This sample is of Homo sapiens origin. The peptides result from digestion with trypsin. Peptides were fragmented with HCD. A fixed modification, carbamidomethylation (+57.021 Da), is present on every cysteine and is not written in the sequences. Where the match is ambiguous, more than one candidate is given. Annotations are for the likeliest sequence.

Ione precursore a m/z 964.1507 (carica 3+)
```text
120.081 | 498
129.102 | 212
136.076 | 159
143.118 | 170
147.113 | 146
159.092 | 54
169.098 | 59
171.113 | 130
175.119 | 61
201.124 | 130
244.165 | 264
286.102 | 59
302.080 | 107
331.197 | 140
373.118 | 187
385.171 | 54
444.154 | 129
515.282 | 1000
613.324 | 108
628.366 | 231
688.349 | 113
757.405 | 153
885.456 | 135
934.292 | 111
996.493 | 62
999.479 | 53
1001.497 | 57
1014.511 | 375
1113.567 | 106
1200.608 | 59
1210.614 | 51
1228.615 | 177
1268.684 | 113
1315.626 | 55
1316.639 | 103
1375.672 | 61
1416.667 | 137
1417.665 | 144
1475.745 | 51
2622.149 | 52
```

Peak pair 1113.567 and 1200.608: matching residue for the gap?
A difference of 87.041 is observed; it matches serine (S), residue mass 87.032.

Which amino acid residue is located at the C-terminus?
K = lysine.

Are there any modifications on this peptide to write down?
Negative.

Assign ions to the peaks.
147.113 -> y1 +K | 244.165 -> y2 +P | 331.197 -> y3 +S | 515.282 -> y5 +PS | 628.366 -> y6 +L | 757.405 -> y7 +E | 885.456 -> y8 +Q | 1014.511 -> y9 +E | 1113.567 -> y10 +V | 1200.608 -> y11 +S | 1315.626 -> y12 +D | 1416.667 -> y13 +T | 171.113 -> b2 +GI | 613.324 -> b6 | 1001.497 -> b9 +MKE | 1228.615 -> b11 +LN | 1375.672 -> b12 +F | 688.349 -> b12++ | 129.102 -> y1-H2O | 996.493 -> y9-H2O | 1210.614 -> b11-H2O | 143.118 -> a2 | 201.124 -> internal VT | 120.081 -> immonium F | 1417.665 -> y13 M+1

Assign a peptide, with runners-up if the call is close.
GIIDDVMKELNFVTDSVEQELPSSPK - 99%

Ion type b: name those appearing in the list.
b2, b6, b9, b11 and b12.

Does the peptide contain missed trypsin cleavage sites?
1, C-terminal to K8.